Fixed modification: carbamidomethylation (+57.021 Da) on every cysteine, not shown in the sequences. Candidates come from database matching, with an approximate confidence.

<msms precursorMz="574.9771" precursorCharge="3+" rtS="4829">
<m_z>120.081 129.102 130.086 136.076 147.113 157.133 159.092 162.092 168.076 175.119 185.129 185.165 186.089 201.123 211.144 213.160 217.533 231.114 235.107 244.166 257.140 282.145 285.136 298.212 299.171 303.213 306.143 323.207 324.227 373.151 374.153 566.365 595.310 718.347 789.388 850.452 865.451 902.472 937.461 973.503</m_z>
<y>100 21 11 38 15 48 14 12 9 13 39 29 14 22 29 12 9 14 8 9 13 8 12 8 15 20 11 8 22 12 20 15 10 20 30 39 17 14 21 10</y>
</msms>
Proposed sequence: ALLAYAFALAGN[+0.9840]QDKR
Chance of being right: 70%
Close rivals: ALLAYAFALAGNQ[+0.9840]DKR [20%]
Protein match: Alpha-2-macroglobulin (A2M, P01023) | Protein positions: 1148-1163 | Organism: Homo sapiens
Fragment annotation (first sequence): 120.081 = imm. F, 157.133 = a2, 185.129 = b2, 136.076 = imm. Y, 789.388 = y7, 303.213 = y2, 718.347 = y6, 902.472 = y8, 175.119 = y1, 306.143 = AYA internal, 973.503 = y9, 235.107 = AY internal, 298.212 = b3

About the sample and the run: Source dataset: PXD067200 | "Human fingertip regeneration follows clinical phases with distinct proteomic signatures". Sample source (organism): Homo sapiens. Proteolytic enzyme: trypsin. Tandem mass spectra were obtained on Q Exactive HF.